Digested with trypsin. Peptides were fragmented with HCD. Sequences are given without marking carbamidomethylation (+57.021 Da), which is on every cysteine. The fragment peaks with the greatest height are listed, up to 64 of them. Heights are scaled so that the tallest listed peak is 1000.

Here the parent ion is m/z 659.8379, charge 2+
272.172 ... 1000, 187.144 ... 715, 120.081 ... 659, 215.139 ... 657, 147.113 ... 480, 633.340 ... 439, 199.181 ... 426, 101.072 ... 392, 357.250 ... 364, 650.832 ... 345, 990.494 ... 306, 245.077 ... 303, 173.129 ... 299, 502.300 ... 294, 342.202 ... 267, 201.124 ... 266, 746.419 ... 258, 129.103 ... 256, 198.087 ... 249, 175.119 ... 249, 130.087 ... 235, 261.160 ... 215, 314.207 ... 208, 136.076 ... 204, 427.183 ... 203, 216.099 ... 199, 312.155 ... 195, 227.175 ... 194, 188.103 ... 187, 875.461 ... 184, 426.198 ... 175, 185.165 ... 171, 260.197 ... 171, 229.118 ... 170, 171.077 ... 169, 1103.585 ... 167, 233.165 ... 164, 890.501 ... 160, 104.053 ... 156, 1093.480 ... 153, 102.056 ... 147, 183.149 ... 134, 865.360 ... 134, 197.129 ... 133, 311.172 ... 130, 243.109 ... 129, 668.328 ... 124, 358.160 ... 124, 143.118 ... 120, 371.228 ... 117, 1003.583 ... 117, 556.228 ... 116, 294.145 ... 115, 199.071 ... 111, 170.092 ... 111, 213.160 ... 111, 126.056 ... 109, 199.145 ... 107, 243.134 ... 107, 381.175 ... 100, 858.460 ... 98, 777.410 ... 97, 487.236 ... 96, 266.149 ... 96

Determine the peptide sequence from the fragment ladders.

The precursor ion (m/z 659.8379, charge 2+) has a neutral mass of 1317.661 Da.

In the y series, reading runs from the C-terminus and begins at water plus a proton (19.018):
y1 147.113: +128.095 = K
y2 260.197: +113.084 = L/I
y4 502.300: +242.103 = possibly N + Q
y5 633.340: +131.040 = M
y6 746.419: +113.079 = L/I
y7 875.461: +129.042 = E
y8 990.494: +115.033 = D
y9 1103.585: +113.091 = L/I
Difference between MH+ and the last y ion: 215.08 = possibly N + T, or Q + S

Putting the steps together: [215.08]LDELM[242.103]LK. This is not a full sequence. I and L are not distinguished.

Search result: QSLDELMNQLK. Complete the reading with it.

215.08 Da is QS, whose residues add up to 215.091.
242.103 Da is NQ, whose residues add up to 242.102.
Whole peptide: calculated 1317.660 Da, measured 1317.661.

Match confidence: firm, 99%
Annotated peaks:
a1	101.072
immonium E	102.056
immonium M	104.053
y1-18	129.103
y1-17	130.087
y1	147.113
a2	188.103
b2-18	198.087
b2-17	199.071
b2	216.099
y2	260.197
b3-18	311.172
b3-17	312.155
int LDE	358.160
y3-17	371.228
b4-18	426.198
b4-17	427.183
y8-17^2	487.236
y4	502.300
b5-17	556.228
y5	633.340
prec-18^2	650.832
b6-18	668.328
y6	746.419
y7	875.461
y8	990.494
y9	1103.585
Probably co-isolated: TLVLLEYQPIK [z=2] - b2 215.139, b3 314.207, y3 357.250, y7 890.501, y8 1003.583